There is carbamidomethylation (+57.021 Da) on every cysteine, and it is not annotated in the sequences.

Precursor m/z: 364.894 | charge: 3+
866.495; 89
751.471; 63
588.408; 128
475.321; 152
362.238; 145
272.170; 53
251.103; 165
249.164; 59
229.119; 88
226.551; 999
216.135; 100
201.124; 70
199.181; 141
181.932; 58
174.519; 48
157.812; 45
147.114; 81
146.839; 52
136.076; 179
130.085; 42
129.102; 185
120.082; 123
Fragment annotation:
mz,ion
129.102,y1-H2O
136.076,immonium Y
475.321,y4
362.238,y3
199.181,a2
588.408,y5
866.495,y7
147.114,y1
751.471,y6
130.085,y1-NH3
Candidate peptides:
  ILDYLLSKK - 99%
Elemental formula: C52H89N11O14 | Monoisotopic mass: 1091.6590 Da | Intensity explained: 39% | Source protein: dihydroxy-acid dehydratase (FOMPIDRAFT_1139423, S8EJI8) | Protein positions: 331-339 | Precursor neutral mass: 1091.660 Da

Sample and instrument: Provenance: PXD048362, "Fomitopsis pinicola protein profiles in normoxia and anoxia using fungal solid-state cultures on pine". Sample: Fomitopsis pinicola. Digestion enzyme: trypsin. MS used: Orbitrap Exploris 480.